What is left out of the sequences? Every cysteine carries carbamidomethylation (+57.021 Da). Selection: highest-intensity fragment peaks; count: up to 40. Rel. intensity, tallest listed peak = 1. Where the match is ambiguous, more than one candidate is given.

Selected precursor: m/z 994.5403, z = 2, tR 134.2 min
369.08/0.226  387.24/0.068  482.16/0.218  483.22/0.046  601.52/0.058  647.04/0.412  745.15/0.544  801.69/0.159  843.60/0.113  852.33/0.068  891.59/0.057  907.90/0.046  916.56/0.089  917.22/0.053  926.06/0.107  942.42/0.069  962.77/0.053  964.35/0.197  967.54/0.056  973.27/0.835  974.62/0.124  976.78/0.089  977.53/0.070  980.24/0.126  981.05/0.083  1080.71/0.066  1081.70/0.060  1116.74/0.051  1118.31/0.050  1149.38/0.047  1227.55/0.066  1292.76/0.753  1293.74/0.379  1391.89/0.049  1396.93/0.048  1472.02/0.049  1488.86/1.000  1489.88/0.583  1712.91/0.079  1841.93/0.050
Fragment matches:
y5 601.52
y8 +NHD 967.54
y9 +I 1080.71
y11 +PD 1292.76
y11^2 647.04
y12 +V 1391.89
y13 +P 1488.86
y13^2 745.15
y14^2 +L 801.69
y15^2 +T 852.33
y16^2 +E 916.56
b3 +[Carbamyl]-IET 387.24
b16 1841.93
y13-NH3 1472.02
b3-H2O 369.08
b4-H2O 482.16
b8-NH3 891.59
b4-H2O 13C 483.22
y11 13C 1293.74
y13 13C 1489.88
Top candidate: [Carbamyl]-IETLPVPDINHDEVLIK
Probability correct: 85%
Modifications: carbamylation on the N-terminus; Elemental formula: C89H146N22O29; Calculated monoisotopic mass: 1987.0626 Da; Matched intensity: 68%; Cleavages seen: 10 of 16; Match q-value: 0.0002; Source protein: Sorbitol dehydrogenase (gutB, Q06004); Protein positions: 22-38; Residues the ladder does not order: P7-D8, N10-D12, E13-I16

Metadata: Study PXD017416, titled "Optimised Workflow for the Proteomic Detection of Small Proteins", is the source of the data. Sample from Bacillus subtilis subsp. subtilis str. 168. Experimental condition: strain: 168 trp+; material: cells; extract: Lys-C digest; method: LTQ Orbitrap Elite, CID. Fragmentation by CID. Fragment m/z values are accurate only to about 0.5.